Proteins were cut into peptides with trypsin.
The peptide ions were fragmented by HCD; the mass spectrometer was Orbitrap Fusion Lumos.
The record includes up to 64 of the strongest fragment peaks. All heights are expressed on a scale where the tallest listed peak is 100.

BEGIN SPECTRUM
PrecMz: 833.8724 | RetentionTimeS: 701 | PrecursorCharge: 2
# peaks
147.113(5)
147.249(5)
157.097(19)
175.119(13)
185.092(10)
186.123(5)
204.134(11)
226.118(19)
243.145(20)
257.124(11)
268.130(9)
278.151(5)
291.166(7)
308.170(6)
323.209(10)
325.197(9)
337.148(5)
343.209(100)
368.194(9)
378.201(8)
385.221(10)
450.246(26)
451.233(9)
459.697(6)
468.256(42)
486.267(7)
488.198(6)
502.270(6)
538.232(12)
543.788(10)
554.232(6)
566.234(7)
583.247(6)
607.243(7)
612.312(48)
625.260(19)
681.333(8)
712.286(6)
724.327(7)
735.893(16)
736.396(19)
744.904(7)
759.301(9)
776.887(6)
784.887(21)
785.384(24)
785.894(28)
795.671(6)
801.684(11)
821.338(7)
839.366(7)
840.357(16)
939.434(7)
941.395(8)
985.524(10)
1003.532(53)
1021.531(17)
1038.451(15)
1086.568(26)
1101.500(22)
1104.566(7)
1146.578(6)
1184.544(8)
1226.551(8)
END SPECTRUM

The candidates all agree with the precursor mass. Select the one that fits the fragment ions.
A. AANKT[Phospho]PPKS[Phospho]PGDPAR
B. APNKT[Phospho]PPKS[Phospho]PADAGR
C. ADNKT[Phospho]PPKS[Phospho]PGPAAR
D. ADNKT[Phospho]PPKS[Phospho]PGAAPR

Candidate A: AANKT[Phospho]PPKS[Phospho]PGDPAR.

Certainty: secure, 99%
Assignments:
  175.119 y1
  343.209 y3
  612.312 y6
  1101.500 y10
  257.124 b3
  385.221 b4
  566.234 b5
  325.197 y3-H2O
  681.333 y7-H3PO4
  1003.532 y10-H3PO4
  502.270 y10-H3PO4(2+)
  1184.544 y11-H3PO4
  368.194 b4-NH3
  468.256 b5-H3PO4
  1226.551 b12-H3PO4
  784.887 p-H3PO4(2+)
  243.145 internal NK
  323.209 internal PPK
  785.384 p-H3PO4(2+)+i